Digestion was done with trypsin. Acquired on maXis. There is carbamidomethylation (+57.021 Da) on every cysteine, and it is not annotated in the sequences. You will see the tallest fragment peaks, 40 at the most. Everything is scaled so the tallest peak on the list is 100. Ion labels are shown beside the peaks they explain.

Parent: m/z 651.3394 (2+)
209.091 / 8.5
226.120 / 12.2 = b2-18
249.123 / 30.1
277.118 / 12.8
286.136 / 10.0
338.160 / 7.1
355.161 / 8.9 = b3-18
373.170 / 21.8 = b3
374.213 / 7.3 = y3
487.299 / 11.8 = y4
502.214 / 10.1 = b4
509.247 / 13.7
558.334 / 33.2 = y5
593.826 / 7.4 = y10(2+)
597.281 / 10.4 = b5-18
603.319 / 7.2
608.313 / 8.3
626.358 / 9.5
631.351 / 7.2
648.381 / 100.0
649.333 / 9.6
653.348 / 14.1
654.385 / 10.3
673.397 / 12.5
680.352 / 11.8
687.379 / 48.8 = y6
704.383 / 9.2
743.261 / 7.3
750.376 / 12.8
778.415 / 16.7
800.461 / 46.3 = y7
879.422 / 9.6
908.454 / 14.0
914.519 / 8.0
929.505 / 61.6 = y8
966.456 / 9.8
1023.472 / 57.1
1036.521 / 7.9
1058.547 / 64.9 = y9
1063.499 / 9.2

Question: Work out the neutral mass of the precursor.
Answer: 1300.664 Da, the result of (m/z minus 1.00728) times 2.

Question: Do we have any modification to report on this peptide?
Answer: No reportable modification.

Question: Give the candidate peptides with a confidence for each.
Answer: DKEELEALQAR
Confidence in the match: high, 99%